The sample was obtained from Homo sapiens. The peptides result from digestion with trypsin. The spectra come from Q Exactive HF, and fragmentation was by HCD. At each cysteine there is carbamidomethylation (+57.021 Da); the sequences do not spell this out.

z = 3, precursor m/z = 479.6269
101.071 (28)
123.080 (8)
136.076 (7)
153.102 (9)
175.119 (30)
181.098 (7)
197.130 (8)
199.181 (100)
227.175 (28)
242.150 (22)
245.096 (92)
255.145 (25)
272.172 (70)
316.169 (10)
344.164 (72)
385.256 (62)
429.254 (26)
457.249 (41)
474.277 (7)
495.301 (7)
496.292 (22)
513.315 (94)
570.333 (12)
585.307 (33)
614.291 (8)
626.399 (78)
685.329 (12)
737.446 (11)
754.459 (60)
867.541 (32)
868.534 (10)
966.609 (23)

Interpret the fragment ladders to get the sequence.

Converting the precursor at m/z 479.6269 (3+) to neutral mass gives 1435.859 Da.

y ladder (C-terminus first), start = water + proton (19.018):
y1 175.119: +156.101 = R
y2 272.172: +97.053 = P
y3 385.256: +113.084 = L/I
y4 513.315: +128.059 = Q
y5 626.399: +113.084 = L/I
y6 754.459: +128.060 = Q
y7 867.541: +113.082 = L/I
y8 966.609: +99.068 = V
What remains between the final y ion and the whole peptide (MH+)? 470.26 = a gap, not read here

Reading from the N-terminal end, the b series starts at a proton (1.007):
b2 227.175: +226.168 = tentatively L/I + L/I
b? 570.333: +343.158 = a gap, not read here

b 227.175 plus y 966.609 differs from the neutral mass plus two protons by 244.09 = a gap that may be D + E, or M(+15.99) + P (this step gives no order)

So far the sequence reads [226.168 Da][244.09 Da]VLQLQLPR, with masses in place of the unread parts. Leu and Ile weigh the same, so both are written L.

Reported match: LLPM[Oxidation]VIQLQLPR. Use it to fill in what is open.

The gap of 226.168 is LL, calculated 226.168.
The gap of 244.09 is PM[Oxidation], calculated 244.088.
Total: 1435.858 Da calculated, 1435.859 Da from the precursor.

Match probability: 0.99
Fragment annotation: 101.07: imm(Q) | 175.12: y1 | 199.18: a2 | 227.18: b2 | 242.15: int IQ | 245.10: int PM[Oxidation] | 255.15: y2-NH3 | 272.17: y2 | 344.16: int PM[Oxidation]V | 385.26: y3 | 457.25: int LPM[Oxidation]V | 495.30: y4-H2O | 496.29: y4-NH3 | 513.32: y4 | 570.33: b5 | 585.31: int PM[Oxidation]VIQ | 626.40: y5 | 754.46: y6 | 867.54: y7 | 966.61: y8